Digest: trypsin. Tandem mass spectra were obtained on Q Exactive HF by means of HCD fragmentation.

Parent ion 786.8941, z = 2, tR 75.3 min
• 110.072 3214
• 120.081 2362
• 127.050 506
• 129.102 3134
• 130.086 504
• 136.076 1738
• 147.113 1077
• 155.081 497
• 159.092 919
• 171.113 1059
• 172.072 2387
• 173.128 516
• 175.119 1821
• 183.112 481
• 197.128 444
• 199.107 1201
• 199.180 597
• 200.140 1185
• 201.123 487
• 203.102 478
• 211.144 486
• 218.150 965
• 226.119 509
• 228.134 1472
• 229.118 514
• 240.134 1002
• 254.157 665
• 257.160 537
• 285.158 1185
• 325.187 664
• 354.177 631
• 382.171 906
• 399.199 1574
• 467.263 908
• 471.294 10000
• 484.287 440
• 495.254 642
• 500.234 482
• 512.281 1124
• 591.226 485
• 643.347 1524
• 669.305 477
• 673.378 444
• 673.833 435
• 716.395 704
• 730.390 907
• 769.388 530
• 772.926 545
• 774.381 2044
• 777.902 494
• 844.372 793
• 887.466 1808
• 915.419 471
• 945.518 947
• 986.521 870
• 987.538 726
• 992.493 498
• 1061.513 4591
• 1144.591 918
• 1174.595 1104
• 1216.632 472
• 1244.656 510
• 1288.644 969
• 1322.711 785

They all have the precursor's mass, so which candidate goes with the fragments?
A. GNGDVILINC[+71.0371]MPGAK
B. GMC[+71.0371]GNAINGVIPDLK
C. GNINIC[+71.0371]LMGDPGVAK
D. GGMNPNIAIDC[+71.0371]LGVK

C, GNINIC[+71.0371]LMGDPGVAK. The b and y ion matches total 3 for A, 1 for B, 13 for C and 1 for D.

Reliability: 90%
Fragment assignments: 147.113 (y1); 218.150 (y2); 471.294 (y5); 643.347 (y7); 774.381 (y8); 887.466 (y9); 1061.513 (y10); 1174.595 (y11); 1288.644 (y12); 172.072 (b2); 285.158 (b3); 399.199 (b4); 512.281 (b5); 129.102 (y1-H2O); 130.086 (y1-NH3); 200.140 (y2-H2O); 201.123 (y2-NH3); 382.171 (b4-NH3); 495.254 (b5-NH3); 669.305 (b6-NH3); 257.160 (a3); 484.287 (a5); 155.081 (int. PG); 171.113 (int. VA); 228.134 (int. NI); 325.187 (int. PGVA)